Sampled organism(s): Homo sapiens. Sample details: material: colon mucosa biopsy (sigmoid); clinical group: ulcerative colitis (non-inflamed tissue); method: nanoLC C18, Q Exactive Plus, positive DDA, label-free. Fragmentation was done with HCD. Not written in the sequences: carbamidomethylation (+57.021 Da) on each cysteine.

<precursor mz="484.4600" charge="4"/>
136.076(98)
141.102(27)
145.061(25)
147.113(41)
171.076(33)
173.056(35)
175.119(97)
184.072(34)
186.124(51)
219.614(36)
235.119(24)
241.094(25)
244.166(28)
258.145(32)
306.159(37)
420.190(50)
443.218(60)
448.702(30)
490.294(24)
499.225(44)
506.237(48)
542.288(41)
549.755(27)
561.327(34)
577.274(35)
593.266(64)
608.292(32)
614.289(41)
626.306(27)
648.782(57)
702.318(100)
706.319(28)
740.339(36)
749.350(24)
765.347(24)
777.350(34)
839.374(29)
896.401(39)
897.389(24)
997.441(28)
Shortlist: {"GDGGSTFQSTTGHCVHMR": "confident"}
Mods: only the fixed ones; Monoisotopic mass: 1933.8159 Da; Mass error: -2.6 ppm; Protein match: Heterogeneous nuclear ribonucleoprotein H (HNRNPH1, P31943); Location: 277-294; Taxon: Homo sapiens; Precursor neutral mass: 1933.811 Da; Order not fixed by the main ion series: G1-D2, G3-Q8
Ion assignments: 145.061 is a(2), 173.056 is b(2), 175.119 is y(1), 306.159 is y(2), 420.190 is y(6) 2+, 443.218 is y(3), 448.702 is y(7) 2+, 499.225 is y(8) 2+, 542.288 is y(4), 549.755 is y(9) 2+, 593.266 is y(10) 2+, 648.782 is y(11)-NH3 2+, 702.318 is y(5), 839.374 is y(6), 896.401 is y(7), 997.441 is y(8)